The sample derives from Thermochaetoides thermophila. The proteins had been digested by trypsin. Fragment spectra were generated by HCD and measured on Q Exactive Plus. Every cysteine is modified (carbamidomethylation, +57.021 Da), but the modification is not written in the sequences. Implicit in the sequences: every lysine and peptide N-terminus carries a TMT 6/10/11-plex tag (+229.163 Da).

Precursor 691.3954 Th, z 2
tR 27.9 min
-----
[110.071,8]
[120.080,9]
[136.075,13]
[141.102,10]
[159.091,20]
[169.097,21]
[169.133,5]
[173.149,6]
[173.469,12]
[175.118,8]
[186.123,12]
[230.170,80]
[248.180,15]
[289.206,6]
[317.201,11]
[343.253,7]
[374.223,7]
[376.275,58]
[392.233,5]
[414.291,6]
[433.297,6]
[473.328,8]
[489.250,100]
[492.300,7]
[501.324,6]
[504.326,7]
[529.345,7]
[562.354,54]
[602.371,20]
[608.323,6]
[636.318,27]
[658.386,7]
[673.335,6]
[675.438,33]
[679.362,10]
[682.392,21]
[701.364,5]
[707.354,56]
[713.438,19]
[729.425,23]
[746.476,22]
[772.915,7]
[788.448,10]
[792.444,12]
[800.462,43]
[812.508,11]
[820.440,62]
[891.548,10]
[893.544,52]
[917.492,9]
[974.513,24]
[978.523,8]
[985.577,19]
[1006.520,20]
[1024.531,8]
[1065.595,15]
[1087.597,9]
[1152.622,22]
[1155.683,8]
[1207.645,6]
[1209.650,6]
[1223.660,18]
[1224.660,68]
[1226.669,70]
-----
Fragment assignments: 376.275 y1 +K; 562.354 y2 +W; 675.438 y3 +L; 746.476 y4 +A; 893.544 y5 +F; 1065.595 y7 +GD; 317.201 b1 +S; 374.223 b2 +G; 489.250 b3 +D; 636.318 b4 +F; 707.354 b5 +A; 820.440 b6 +L; 1006.520 b7 +W; 289.206 a1; 608.323 a4; 679.362 a5; 792.444 a6; 978.523 a7; 682.392 parent-18^2; 120.080 immonium F; 159.091 immonium W; 230.170 tag ion
Sequence: SGDFALWK (confidence 99%)
Mods: only the fixed ones
Molecular formula: C60[13C]8H102N12[15N]2O16
Error: -3.2 ppm
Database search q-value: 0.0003
Species: Chaetomium thermophilum
Residues the ladder does not order: none